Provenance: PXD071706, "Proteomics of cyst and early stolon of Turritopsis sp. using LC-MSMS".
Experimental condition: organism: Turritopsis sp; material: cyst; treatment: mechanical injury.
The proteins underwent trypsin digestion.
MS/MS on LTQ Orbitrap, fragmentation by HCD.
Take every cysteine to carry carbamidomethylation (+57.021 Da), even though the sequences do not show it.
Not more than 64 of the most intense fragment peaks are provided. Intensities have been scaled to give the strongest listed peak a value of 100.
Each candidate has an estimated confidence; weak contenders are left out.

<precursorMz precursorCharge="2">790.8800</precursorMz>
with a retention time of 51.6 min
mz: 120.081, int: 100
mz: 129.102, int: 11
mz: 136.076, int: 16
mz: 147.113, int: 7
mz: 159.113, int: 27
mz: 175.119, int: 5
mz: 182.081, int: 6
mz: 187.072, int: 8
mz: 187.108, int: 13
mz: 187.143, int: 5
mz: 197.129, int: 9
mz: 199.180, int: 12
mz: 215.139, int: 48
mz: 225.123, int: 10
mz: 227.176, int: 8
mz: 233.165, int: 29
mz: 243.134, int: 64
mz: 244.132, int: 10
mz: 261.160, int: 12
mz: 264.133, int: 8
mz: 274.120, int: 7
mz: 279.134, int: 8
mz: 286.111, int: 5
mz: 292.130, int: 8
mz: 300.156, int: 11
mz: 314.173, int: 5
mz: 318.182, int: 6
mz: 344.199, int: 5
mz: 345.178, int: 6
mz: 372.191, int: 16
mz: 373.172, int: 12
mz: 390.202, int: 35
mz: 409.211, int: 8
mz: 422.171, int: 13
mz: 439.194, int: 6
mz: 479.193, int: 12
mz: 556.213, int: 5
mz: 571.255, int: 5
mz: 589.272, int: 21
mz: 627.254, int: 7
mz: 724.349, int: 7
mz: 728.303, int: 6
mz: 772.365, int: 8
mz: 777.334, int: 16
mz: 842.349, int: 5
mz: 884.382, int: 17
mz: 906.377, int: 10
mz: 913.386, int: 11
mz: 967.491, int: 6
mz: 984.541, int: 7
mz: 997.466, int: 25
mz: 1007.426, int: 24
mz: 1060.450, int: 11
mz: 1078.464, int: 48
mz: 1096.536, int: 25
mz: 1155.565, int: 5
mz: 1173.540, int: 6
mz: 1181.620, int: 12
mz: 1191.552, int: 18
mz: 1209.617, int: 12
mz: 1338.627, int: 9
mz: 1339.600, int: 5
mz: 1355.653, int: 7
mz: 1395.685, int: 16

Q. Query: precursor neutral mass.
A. The neutral mass is 1579.745 Da, from (m/z − 1.00728) × 2.

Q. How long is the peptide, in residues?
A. It contains 14 residues.

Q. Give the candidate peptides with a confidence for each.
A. ELFIATEGMHTGQF (confidence 99%)

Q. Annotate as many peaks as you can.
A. 120.081 -> imm(F) | 243.134 -> b2+ | 215.139 -> a2+ | 1078.464 -> y10+ | 390.202 -> b3+ | 233.165 -> internal-LF-CO | 1007.426 -> y9+ | 589.272 -> y5+ | 1191.552 -> y11+ | 777.334 -> y7+ | 372.191 -> b3-H2O+ | 261.160 -> internal-LF | 1060.450 -> y10-H2O+ | 225.123 -> b2-H2O+ | 906.377 -> y8+ | 187.072 -> internal-EG | 1173.540 -> y11-H2O+

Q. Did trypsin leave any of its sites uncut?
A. None present.

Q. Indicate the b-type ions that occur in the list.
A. b2 and b3.

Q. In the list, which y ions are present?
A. y5, y7, y8, y9, y10 and y11.